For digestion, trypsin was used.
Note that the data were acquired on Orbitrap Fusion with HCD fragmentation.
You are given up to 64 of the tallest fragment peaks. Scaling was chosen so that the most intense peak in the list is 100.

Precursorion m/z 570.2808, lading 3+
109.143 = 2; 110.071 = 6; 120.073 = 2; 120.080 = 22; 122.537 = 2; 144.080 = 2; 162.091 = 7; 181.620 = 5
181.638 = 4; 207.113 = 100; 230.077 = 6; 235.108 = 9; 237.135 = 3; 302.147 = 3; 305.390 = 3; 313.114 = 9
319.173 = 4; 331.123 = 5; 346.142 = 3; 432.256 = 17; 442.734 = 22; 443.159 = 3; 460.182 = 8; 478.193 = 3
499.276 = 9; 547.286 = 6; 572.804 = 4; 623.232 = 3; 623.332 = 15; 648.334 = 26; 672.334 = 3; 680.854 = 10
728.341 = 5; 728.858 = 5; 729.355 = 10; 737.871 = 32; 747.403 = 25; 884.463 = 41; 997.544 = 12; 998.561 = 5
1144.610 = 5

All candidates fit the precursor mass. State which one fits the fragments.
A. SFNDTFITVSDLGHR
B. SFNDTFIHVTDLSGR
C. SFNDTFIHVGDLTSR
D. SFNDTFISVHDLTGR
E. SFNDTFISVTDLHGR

Candidate B, SFNDTFIHVTDLSGR. Matched b and y fragment ions: 10 for A, 15 for B, 12 for C, 10 for D and 10 for E.

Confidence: confident
Marked peaks: {"110.071": "H immonium", "120.080": "F immonium", "207.113": "a2", "230.077": "int(ND)", "235.108": "b2", "237.135": "int(HV)", "302.147": "y3-NH3", "313.114": "int(NDT-H2O)", "319.173": "y3", "331.123": "int(NDT)", "432.256": "y4", "442.734": "y8++", "478.193": "int(FNDT)", "499.276": "y9++", "547.286": "y5", "572.804": "y10++", "623.332": "y11++", "648.334": "y6", "672.334": "y12-NH3++", "680.854": "y12++", "728.858": "y13-H2O++", "729.355": "y13-NH3++", "737.871": "y13++", "747.403": "y7", "884.463": "y8", "997.544": "y9", "1144.610": "y10"}